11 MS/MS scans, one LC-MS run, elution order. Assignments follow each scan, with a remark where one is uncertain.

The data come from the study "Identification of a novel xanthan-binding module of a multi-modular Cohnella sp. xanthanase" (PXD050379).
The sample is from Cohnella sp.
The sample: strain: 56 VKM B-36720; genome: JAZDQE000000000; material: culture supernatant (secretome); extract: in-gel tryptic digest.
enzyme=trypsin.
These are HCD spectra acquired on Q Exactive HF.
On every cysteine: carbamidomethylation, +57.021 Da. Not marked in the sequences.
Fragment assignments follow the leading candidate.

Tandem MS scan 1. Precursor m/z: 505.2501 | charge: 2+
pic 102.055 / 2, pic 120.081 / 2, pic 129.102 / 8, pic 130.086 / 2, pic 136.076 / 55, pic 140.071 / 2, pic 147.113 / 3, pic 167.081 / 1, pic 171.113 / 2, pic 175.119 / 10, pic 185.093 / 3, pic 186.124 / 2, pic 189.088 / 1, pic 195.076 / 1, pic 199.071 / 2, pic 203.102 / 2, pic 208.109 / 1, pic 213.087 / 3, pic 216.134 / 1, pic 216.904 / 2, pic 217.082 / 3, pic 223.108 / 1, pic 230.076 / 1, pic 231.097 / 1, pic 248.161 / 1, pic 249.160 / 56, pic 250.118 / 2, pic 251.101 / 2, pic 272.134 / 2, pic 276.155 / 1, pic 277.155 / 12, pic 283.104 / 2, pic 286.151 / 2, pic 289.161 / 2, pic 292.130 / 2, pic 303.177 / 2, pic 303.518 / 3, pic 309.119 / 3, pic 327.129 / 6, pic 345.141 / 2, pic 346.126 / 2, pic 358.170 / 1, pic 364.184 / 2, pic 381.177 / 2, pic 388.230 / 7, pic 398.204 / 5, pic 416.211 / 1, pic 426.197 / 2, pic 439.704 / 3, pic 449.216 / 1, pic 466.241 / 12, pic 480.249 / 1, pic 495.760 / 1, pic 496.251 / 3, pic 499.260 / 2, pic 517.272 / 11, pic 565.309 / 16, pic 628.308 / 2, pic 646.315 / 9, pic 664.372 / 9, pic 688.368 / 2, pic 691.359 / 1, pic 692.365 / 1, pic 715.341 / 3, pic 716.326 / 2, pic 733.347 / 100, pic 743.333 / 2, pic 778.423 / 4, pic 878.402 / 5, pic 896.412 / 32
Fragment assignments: nothing assigned
First choice: unknown

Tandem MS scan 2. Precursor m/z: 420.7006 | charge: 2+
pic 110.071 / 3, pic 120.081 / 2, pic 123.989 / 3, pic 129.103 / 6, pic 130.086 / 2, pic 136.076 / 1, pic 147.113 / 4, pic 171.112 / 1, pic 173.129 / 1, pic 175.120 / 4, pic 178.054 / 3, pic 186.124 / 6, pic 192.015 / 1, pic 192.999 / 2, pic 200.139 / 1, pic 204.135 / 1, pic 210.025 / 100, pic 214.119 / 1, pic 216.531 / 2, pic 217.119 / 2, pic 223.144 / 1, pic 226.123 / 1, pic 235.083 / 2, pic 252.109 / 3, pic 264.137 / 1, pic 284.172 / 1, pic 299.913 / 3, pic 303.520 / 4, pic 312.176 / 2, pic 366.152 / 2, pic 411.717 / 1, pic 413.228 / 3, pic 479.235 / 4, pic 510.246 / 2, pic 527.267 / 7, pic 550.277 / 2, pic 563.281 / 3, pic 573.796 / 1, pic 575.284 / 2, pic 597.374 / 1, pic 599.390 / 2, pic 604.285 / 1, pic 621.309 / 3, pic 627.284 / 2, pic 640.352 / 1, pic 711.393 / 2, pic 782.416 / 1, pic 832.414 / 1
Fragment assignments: nothing assigned
First choice: no reliable match

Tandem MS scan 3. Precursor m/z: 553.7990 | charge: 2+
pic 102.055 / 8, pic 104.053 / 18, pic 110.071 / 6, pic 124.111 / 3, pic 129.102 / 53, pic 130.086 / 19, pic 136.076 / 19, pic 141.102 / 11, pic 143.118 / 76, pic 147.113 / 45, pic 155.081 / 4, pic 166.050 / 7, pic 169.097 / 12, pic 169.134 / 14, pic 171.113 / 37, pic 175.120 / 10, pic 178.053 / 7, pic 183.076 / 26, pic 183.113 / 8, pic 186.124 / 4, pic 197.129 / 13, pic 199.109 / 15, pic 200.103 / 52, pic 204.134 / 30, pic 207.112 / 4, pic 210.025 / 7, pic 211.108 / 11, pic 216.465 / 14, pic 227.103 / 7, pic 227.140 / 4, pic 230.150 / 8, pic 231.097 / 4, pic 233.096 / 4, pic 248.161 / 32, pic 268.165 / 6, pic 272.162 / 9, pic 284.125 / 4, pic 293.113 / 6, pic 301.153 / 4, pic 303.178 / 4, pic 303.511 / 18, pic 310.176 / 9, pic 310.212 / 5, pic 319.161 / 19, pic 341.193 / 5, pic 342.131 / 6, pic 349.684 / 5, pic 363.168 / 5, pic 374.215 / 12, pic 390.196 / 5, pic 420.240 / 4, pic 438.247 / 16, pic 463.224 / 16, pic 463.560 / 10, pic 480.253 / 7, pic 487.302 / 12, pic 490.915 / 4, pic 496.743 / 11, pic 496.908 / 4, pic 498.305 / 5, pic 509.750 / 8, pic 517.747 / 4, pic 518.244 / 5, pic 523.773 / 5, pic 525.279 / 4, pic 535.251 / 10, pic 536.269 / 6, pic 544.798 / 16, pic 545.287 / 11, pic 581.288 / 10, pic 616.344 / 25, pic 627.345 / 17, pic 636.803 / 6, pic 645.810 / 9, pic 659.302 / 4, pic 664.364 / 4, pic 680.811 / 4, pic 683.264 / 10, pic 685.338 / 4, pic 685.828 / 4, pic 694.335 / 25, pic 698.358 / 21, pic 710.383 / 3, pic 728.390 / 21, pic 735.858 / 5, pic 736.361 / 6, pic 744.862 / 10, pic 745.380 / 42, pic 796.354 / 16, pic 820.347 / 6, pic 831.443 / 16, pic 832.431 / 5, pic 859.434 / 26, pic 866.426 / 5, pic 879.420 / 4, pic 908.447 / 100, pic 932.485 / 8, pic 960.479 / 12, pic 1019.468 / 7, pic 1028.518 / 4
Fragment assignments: y1 +K at 147.113; y2 +T at 248.161; y4 +TM at 480.253; b4 at 498.305; b5 +E at 627.345; b6 +T at 728.390; b7 +M at 859.434; b8 +T at 960.479; y1-H2O at 129.102; y1-NH3 at 130.086; y2-H2O at 230.150; y4-NH3 at 463.224; y8-H2O at 932.485; b6-H2O at 710.383; a7 at 831.443; p-H2O(2+) at 544.798; p-NH3(2+) at 545.287; imm(E) at 102.055; imm(M) at 104.053
First choice: RELVETMTK 0.70
Further peaks fit a co-eluting peptide: AQYEEIAQR [z=2] - y1 at 175.120; b2 at 200.103; y2 at 303.178; b3 at 363.168; y3 at 374.215; y4 at 487.302; y5 at 616.344; y6 at 745.380; y7 at 908.447

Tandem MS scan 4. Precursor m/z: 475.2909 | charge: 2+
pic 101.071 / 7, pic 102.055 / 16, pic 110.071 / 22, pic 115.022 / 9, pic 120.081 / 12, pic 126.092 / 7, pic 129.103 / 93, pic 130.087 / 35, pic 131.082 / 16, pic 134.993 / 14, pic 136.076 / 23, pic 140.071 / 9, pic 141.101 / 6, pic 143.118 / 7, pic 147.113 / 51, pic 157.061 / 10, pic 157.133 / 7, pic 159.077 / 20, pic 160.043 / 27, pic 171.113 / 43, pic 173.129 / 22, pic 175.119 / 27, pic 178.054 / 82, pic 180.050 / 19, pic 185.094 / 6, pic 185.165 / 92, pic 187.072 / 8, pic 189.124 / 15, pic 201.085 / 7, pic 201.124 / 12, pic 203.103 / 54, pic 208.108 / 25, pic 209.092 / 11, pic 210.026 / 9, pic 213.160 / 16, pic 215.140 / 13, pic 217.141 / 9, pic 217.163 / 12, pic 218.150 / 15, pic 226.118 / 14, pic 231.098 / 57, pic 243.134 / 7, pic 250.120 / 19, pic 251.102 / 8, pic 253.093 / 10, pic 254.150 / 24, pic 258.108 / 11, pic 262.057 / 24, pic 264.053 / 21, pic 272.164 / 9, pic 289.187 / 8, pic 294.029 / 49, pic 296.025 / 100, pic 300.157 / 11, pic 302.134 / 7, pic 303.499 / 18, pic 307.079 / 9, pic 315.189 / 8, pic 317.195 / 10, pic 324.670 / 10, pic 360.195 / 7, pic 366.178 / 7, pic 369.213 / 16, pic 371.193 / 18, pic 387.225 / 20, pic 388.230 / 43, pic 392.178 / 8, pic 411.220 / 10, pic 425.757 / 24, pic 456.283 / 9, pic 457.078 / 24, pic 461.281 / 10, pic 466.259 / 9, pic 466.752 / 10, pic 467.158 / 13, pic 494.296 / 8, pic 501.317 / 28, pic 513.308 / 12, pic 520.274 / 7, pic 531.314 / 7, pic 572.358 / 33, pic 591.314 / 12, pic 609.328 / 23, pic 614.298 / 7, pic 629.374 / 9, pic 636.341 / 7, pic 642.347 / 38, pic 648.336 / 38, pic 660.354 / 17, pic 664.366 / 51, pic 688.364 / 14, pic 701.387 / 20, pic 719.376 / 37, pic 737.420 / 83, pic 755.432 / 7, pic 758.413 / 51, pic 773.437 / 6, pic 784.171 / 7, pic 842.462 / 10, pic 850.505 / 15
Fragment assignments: y1 +K at 147.113; y2 +A at 218.150; y4 +YL at 494.296; y5 +D at 609.328; y6 +K at 737.420; y6(2+) at 369.213; y7 +I at 850.505; y7(2+) at 425.757; b2 +VI at 213.160; b4 +KD at 456.283; y1-H2O at 129.103; y1-NH3 at 130.087; y2-NH3 at 201.124; y5-H2O at 591.314; a2 at 185.165; int. IKDY at 520.274; imm(Y) at 136.076
First choice: VIKDYLAK 0.90
Backbone bonds with an ion: 6 of 7 | Residues the ladder does not order: Y5-L6

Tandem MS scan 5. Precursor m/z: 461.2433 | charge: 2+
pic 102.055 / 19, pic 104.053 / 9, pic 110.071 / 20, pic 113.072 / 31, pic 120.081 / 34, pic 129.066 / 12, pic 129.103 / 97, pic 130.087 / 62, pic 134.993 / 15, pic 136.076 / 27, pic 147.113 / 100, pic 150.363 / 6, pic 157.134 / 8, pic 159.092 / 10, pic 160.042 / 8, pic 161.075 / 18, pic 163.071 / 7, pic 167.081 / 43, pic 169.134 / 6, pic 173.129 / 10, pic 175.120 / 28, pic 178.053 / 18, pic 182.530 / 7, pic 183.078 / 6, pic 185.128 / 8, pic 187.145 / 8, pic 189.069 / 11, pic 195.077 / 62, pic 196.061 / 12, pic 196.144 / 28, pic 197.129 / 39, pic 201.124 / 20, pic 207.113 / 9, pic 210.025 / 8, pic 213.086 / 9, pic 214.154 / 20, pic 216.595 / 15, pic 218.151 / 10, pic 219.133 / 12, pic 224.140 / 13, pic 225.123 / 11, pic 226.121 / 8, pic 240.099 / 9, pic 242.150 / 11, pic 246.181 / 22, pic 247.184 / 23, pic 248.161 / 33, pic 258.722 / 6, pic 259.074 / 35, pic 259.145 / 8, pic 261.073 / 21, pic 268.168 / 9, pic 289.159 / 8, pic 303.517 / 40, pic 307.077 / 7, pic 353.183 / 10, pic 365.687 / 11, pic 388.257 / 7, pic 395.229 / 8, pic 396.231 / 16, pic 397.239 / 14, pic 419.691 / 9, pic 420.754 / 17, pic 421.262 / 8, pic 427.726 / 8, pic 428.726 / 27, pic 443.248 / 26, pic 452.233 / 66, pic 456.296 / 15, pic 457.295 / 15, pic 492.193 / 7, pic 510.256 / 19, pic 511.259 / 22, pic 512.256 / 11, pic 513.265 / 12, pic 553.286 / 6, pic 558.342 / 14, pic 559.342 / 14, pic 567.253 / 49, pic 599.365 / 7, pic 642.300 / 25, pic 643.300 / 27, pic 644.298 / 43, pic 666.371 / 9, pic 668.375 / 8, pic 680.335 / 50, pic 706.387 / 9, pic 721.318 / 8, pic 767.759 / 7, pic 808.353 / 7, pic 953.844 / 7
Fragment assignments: y1 +R at 175.120; y2 +N at 289.159; y3 +Y at 452.233; y4 +D at 567.253; y5 +I at 680.335; b2 +QI at 242.150; b2-H2O at 224.140; b2-NH3 at 225.123; a2 at 214.154; imm(Y) at 136.076
First choice: QIIDYNR 0.85
Backbone bonds with an ion: 5 of 6 | Residues the ladder does not order: Q1-I2

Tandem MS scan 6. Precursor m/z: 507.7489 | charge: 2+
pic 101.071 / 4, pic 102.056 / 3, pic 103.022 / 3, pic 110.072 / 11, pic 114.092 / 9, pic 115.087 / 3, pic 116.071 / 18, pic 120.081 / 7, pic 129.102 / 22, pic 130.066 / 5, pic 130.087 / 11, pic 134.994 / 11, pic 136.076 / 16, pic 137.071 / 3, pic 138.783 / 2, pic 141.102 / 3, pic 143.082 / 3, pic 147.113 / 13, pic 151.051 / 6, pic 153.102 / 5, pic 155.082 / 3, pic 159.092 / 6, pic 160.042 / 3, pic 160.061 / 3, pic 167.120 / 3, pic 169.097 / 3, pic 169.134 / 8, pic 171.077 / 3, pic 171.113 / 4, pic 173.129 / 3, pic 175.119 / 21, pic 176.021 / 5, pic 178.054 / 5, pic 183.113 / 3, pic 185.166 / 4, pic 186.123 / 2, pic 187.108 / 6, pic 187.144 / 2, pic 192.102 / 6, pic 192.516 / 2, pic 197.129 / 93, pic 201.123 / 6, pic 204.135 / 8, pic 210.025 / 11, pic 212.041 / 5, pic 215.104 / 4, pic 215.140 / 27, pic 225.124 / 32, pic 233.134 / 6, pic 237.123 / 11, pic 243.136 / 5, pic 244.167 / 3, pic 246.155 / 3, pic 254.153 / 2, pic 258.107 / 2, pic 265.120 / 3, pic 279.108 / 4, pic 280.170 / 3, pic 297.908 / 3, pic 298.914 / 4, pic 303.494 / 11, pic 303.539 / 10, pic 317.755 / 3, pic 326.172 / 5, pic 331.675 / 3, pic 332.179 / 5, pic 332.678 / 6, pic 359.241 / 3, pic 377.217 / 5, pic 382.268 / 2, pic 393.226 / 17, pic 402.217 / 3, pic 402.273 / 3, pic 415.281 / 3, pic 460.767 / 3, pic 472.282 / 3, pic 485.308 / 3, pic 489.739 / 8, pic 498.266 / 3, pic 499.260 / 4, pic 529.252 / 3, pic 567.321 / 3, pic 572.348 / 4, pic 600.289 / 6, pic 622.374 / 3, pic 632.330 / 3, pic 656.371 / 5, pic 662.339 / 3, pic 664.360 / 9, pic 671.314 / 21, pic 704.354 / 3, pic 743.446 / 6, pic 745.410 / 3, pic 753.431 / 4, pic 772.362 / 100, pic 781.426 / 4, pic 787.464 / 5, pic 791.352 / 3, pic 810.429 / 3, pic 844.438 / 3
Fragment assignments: y1 +R at 175.119; y2 +A at 246.155; y3 +F at 393.226; y5 +DY at 671.314; b2 +TI at 215.140; b2-H2O at 197.129; b3-H2O at 326.172; a2 at 187.144; imm(E) at 102.056; imm(F) at 120.081; imm(Y) at 136.076
First choice: TIEDYFAR 0.55

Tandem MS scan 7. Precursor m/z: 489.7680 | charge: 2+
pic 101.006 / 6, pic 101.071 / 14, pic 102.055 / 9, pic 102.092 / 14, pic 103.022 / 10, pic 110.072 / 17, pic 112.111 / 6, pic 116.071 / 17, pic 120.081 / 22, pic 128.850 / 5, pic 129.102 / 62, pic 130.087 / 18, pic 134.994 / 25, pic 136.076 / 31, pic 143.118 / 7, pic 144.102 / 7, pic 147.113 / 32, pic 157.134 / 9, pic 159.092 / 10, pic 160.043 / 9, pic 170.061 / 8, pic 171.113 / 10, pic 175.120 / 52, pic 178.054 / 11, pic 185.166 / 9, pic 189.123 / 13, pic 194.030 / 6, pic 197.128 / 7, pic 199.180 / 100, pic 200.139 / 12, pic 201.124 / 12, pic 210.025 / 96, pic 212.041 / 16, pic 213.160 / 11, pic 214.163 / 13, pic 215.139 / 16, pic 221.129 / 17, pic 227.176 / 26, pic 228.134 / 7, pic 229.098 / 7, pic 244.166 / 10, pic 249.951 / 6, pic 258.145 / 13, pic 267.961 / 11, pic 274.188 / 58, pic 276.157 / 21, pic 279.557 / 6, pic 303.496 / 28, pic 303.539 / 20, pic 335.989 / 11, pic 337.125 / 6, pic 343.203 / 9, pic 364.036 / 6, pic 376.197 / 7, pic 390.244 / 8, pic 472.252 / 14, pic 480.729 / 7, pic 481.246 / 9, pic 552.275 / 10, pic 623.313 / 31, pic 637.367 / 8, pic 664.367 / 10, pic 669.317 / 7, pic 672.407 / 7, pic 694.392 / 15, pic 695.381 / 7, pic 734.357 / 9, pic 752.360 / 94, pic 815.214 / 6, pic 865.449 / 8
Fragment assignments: y1 +R at 175.120; y2 +V at 274.188; y4 +YD at 552.275; y5 +A at 623.313; y6 +E at 752.360; y7 +I at 865.449; b2 +LI at 227.176; y6-H2O at 734.357; a2 at 199.180; p-NH3(2+) at 481.246; imm(E) at 102.055; imm(Y) at 136.076
First choice: LIEAYDVR 0.95
Backbone bonds with an ion: 6 of 7 | Residues the ladder does not order: Y5-D6

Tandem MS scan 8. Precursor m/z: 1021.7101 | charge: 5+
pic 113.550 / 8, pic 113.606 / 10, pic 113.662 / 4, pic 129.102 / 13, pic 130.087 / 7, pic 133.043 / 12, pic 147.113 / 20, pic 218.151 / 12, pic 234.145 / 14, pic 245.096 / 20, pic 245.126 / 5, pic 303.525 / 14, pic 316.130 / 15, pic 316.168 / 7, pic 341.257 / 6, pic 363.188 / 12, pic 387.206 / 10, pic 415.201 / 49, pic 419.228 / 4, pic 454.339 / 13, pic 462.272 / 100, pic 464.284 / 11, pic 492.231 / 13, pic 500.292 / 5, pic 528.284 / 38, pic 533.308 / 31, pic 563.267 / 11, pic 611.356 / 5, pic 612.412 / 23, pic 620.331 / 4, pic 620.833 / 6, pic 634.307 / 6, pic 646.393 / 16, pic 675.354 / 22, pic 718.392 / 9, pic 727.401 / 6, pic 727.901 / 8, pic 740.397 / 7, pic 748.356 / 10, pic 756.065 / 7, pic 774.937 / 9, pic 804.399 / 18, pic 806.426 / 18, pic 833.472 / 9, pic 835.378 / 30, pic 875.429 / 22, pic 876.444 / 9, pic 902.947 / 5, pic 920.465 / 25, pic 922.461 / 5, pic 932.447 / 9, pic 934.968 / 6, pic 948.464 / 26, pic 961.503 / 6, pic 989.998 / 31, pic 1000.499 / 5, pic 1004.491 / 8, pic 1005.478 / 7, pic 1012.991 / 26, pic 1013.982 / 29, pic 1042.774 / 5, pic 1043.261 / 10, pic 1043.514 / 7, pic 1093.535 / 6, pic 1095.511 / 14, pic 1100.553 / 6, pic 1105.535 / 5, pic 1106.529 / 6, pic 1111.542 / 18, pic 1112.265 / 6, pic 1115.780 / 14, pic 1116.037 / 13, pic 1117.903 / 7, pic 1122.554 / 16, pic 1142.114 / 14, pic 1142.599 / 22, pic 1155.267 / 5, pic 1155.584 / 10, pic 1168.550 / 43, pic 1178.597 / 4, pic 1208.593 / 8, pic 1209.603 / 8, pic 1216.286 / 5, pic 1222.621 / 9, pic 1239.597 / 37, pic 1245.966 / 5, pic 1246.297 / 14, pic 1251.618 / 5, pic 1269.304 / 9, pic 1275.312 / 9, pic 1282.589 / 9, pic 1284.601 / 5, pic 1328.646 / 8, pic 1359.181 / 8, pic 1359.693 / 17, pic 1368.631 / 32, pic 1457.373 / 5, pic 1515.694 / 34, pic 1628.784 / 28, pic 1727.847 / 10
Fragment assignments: nothing assigned
First choice: not identified

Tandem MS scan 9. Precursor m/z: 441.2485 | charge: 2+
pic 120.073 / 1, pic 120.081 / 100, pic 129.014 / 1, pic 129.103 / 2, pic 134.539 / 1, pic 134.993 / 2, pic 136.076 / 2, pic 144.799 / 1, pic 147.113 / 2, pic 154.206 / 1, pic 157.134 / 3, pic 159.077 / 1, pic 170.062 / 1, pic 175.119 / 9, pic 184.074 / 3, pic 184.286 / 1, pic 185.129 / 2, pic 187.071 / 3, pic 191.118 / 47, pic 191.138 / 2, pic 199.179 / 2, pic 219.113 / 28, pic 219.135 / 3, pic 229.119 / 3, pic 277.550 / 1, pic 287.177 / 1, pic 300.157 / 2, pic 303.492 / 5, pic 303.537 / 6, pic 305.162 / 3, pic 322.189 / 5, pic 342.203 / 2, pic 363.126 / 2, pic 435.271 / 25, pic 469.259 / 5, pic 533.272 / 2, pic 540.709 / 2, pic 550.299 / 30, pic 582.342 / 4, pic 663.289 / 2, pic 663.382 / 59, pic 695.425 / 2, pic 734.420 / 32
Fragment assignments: y1 +R at 175.119; y2 +F at 322.189; y3 +F at 469.259; y4 +L at 582.342; y5 +L at 695.425; b2 +DA at 187.071; b3 +L at 300.157; y2-NH3 at 305.162; a2 at 159.077; imm(F) at 120.081
First choice: DALLFFR 0.70

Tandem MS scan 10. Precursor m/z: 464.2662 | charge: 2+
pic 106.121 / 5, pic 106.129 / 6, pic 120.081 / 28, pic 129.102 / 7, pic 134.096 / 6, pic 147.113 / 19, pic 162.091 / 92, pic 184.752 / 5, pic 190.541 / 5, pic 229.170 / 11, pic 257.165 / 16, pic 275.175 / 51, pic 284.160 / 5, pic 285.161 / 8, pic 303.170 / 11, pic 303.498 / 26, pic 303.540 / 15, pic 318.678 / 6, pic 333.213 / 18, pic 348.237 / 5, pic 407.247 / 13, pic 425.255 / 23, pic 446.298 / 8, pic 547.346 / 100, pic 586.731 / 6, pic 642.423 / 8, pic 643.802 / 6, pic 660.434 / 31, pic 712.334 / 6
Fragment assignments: nothing assigned
First choice: unassigned

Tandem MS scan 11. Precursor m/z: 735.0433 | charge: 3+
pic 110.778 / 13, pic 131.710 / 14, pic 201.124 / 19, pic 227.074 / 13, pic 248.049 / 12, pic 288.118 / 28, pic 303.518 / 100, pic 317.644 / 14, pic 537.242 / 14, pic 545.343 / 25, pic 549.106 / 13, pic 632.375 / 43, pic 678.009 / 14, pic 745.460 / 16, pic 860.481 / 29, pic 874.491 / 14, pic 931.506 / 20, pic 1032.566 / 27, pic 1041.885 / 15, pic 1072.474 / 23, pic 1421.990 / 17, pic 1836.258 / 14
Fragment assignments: y5 at 545.343; y6 +S at 632.375; y7 +I at 745.460; y8 +D at 860.481; y9 +A at 931.506; y10 +T at 1032.566; b10 at 1072.474; a2 at 201.124; int. TAD at 288.118
First choice: EVDGEKDIDAVTADISSLLRG 0.90
Backbone bonds with an ion: 7 of 20 | Residues the ladder does not order: E1-A10, S17-G21